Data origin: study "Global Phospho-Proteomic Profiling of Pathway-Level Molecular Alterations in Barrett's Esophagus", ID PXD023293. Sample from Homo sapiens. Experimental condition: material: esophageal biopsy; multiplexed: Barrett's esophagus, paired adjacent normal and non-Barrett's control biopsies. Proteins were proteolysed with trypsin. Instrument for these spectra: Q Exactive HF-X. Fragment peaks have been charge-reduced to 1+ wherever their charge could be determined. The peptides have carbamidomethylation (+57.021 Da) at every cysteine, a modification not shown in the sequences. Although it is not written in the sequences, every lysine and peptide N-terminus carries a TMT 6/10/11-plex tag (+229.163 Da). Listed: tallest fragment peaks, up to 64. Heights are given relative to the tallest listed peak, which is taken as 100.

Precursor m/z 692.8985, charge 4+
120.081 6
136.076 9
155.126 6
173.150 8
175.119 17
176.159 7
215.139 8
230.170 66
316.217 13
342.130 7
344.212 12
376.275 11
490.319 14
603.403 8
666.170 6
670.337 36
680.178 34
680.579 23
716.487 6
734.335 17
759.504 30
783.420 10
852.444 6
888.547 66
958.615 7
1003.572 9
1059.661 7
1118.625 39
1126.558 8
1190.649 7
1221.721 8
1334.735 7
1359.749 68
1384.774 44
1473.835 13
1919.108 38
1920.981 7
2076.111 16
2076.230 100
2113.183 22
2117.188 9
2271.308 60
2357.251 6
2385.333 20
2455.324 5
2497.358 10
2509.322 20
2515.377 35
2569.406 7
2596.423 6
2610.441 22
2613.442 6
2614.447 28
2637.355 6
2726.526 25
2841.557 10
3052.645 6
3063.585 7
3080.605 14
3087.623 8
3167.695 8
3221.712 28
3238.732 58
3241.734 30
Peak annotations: cleaved tag 230.17, y_1 376.28, y_7 1221.72, b_5 1059.66
Best match: IDKLMIEMDGTENKSK (prob. 0.60)